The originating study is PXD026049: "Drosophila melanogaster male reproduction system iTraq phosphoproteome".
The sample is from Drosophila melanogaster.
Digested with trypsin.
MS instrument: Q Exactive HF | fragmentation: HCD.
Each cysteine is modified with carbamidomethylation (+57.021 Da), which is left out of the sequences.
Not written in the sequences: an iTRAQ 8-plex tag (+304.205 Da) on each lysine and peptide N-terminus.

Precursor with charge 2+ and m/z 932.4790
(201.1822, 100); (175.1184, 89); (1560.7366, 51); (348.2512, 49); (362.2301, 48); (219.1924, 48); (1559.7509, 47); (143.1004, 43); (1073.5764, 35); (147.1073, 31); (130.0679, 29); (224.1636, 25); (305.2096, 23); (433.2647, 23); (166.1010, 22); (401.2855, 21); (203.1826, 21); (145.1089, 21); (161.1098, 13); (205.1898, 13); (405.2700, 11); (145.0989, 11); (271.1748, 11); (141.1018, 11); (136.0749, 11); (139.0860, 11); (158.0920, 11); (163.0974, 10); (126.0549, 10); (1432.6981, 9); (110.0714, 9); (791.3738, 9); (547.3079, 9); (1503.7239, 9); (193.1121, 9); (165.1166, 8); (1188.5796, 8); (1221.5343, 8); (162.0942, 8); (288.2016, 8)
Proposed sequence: GANEDQNMGIEIIR [very strong]
Intensity explained: 38%; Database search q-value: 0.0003; Protein's organism: Drosophila melanogaster; Order not fixed by the main ion series: Q6-G9, I10-E11
Marked peaks:
(201.1822, 100) "none"; (175.1184, 89) "y1"; (1560.7366, 51) "none"; (348.2512, 49) "none"; (362.2301, 48) "b1"; (219.1924, 48) "none"; (1559.7509, 47) "b12-NH3"; (143.1004, 43) "none"; (1073.5764, 35) "y9"; (147.1073, 31) "none"; (130.0679, 29) "none"; (224.1636, 25) "none"; (305.2096, 23) "whole tag"; (433.2647, 23) "b2"; (166.1010, 22) "none"; (401.2855, 21) "y3"; (203.1826, 21) "none"; (145.1089, 21) "none"; (161.1098, 13) "none"; (205.1898, 13) "none"; (405.2700, 11) "a2"; (145.0989, 11) "none"; (271.1748, 11) "y2-NH3"; (141.1018, 11) "none"; (136.0749, 11) "none"; (139.0860, 11) "none"; (158.0920, 11) "y1-NH3"; (163.0974, 10) "none"; (126.0549, 10) "none"; (1432.6981, 9) "none"; (110.0714, 9) "none"; (791.3738, 9) "b5"; (547.3079, 9) "b3"; (1503.7239, 9) "none"; (193.1121, 9) "none"; (165.1166, 8) "none"; (1188.5796, 8) "y10"; (1221.5343, 8) "b9"; (162.0942, 8) "none"; (288.2016, 8) "y2"